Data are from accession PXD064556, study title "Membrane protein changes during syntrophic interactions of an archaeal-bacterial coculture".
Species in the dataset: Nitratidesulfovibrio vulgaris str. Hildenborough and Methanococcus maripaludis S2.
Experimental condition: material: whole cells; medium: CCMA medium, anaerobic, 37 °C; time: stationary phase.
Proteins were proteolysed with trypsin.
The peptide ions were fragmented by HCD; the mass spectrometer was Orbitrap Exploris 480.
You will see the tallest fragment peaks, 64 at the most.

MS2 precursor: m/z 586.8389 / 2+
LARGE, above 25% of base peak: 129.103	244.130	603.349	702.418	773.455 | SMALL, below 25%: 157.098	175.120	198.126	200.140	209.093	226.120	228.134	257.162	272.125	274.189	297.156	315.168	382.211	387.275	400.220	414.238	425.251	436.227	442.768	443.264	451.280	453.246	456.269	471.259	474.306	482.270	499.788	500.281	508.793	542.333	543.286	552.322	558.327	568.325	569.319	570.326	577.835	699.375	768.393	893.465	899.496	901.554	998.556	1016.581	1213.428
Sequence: GVDKAVESLVR
Estimated probability: 99%
Mass error: +6.1 ppm | Intensity explained: 93% | Backbone bonds with an ion: 10 of 10 | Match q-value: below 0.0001 | Taxon: Nitratidesulfovibrio vulgaris | Order taken from the database: none
Peak annotations: 175.12 y1 | 274.19 y2 | 387.28 y3 | 474.31 y4 | 603.35 y5 | 702.42 y6 | 773.46 y7 | 901.55 y8 | 451.28 y8^2 | 1016.58 y9 | 508.79 y9^2 | 558.33 y10^2 | 157.10 b2 | 272.13 b3 | 400.22 b4 | 471.26 b5 | 570.33 b6 | 699.38 b7 | 899.50 b9 | 998.56 b10 | 257.16 y2-NH3 | 442.77 y8-NH3^2 | 500.28 y9-NH3^2 | 382.21 b4-H2O | 453.25 b5-H2O | 552.32 b6-H2O | 768.39 b8-H2O | 129.10 a2 | 244.13 a3 | 443.26 a5 | 542.33 a6 | 577.84 p-H2O^2 | 200.14 internal KA | 315.17 internal DKA | 414.24 internal VDKA